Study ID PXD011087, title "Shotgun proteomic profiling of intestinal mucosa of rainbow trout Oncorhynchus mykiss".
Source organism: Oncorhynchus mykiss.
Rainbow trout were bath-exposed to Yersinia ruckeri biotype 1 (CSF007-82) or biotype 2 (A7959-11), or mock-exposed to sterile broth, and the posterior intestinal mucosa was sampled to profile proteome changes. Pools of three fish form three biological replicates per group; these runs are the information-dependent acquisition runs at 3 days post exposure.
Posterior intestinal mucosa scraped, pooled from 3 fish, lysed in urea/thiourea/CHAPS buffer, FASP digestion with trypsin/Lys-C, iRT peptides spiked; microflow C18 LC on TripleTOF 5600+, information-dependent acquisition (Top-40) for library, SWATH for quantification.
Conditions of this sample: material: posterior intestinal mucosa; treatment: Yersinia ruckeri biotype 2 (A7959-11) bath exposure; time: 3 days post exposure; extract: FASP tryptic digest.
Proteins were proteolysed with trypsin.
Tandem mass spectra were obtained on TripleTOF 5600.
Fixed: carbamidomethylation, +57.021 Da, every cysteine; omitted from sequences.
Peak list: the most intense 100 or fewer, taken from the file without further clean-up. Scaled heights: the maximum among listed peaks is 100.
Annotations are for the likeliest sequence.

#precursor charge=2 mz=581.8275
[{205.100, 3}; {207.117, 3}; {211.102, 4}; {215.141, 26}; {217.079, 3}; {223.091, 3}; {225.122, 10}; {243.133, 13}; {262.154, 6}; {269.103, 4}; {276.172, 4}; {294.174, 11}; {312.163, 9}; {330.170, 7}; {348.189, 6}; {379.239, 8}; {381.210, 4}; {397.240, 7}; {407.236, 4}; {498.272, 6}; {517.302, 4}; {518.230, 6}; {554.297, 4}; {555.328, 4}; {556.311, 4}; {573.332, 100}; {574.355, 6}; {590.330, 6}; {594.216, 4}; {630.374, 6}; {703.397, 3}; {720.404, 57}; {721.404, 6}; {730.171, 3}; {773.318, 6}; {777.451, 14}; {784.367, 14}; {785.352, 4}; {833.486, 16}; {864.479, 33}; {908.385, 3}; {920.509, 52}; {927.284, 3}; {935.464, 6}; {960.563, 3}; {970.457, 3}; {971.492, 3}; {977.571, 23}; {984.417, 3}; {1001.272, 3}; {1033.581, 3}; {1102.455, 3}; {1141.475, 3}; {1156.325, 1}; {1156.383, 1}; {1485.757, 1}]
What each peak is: 573.332 y5; 720.404 y6; 920.509 y8; 215.141 a2; 833.486 y7; 243.133 b2; 225.122 b2-H2O; 330.170 b3; 721.404 y6 isotope; 348.189 SLF internal; 590.330 b5; 517.302 y9++; 555.328 y5-H2O; 556.311 y5-NH3; 1033.581 y9
First choice: ELSLFPSLTR
How sure: 0.99
Alternative assignments: none in contention
Mods: none
Chemical formula: C53H87N13O16
Calculated mass: 1161.6394 Da
Precursor mass error: +0.9 ppm
Matched intensity: 56%
Residues whose order the peaks leave open: P6-R10